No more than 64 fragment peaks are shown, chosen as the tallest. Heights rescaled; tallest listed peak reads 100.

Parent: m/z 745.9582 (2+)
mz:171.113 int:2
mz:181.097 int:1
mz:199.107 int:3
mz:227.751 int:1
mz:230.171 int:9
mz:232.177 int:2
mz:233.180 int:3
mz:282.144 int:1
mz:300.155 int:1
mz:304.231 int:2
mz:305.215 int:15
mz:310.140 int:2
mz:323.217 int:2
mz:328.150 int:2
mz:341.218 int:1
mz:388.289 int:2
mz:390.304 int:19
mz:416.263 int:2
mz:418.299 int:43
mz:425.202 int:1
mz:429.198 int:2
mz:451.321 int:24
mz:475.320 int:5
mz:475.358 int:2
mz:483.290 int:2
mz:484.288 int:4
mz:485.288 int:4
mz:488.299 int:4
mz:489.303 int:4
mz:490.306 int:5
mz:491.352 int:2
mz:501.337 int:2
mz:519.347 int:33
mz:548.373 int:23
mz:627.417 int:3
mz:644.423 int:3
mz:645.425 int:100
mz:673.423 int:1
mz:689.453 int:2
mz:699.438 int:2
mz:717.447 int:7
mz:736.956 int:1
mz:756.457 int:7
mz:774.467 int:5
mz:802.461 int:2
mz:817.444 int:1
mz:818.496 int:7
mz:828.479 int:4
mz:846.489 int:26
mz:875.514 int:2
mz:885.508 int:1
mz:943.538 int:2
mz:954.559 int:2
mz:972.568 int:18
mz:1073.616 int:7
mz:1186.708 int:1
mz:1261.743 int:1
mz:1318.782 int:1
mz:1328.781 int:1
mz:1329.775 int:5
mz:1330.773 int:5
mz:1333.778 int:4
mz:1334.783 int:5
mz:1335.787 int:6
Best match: [TMTpro]-ITPTEPPK[TMTpro]
Probability: 0.99
Competing matches: none
Molecular formula: C56[13C]14H117N11[15N]4O19
Precursor mass error: +1.2 ppm
Matched intensity: 80%
Backbone bonds with an ion: 7 of 7
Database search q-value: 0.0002
Source protein: Intersectin-1 (ITSN1, Q15811)
Protein's organism: Homo sapiens
Residues the ladder does not order: none
Fragment assignments:
| m/z | ion |
|---|---|
| 451.321 | y1 |
| 548.373 | y2 |
| 645.425 | y3 |
| 774.467 | y4 |
| 875.514 | y5 |
| 972.568 | y6 |
| 1073.616 | y7 |
| 418.299 | b1 |
| 519.347 | b2 |
| 717.447 | b4 |
| 846.489 | b5 |
| 943.538 | b6 |
| 627.417 | y3-H2O |
| 756.457 | y4-H2O |
| 954.559 | y6-H2O |
| 501.337 | b2-H2O |
| 699.438 | b4-H2O |
| 828.479 | b5-H2O |
| 390.304 | a1 |
| 491.352 | a2 |
| 689.453 | a4 |
| 818.496 | a5 |
| 736.956 | precursor-H2O^2 |
| 171.113 | internal TP-CO |
| 181.097 | internal TP-H2O |
| 199.107 | internal TP |
| 282.144 | internal TPT-H2O |
| 300.155 | internal TPT |
| 310.140 | internal PTE-H2O |
| 328.150 | internal PTE |
| 425.202 | internal PTEP |
| 429.198 | internal TPTE |
| 305.215 | whole tag |

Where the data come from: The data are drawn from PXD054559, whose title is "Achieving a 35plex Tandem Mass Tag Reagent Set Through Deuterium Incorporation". Sample origin: Homo sapiens. Sample details: material: cells. The sample was digested using trypsin. The data were collected using HCD fragmentation.